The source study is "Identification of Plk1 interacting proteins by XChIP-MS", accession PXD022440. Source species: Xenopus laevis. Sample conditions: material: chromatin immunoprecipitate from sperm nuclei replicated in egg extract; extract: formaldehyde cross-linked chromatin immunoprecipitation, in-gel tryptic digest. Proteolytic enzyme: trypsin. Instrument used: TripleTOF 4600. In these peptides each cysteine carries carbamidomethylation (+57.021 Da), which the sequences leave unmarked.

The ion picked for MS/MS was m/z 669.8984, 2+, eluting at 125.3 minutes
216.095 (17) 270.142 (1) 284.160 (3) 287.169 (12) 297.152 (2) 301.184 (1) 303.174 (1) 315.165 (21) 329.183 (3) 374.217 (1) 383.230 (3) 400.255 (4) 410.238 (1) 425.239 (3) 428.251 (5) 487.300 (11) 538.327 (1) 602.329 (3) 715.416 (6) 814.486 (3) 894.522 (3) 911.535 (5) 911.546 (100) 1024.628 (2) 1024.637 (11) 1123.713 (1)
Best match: SGAVIPVLDLAQR
Confidence: high
Modifications: none
Chemical formula: C59H103N17O18
Precursor error: +11.6 ppm
Cleavages seen: 9 of 12
Observed mass: 1337.782 Da
Stretches of unproven order: S1-A3, Q12-R13
Peaks accounted for: 216.095 [b(3)], 297.152 [b(4)-H2O], 303.174 [y(2)], 315.165 [b(4)], 374.217 [y(3)], 400.255 [a(5)], 410.238 [b(5)-H2O], 425.239 [PVLD internal], 428.251 [b(5)], 487.300 [y(4)], 538.327 [PVLDL internal], 602.329 [y(5)], 715.416 [y(6)], 814.486 [y(7)], 894.522 [y(8)-NH3], 911.535 [y(8)], 1024.628 [y(9)]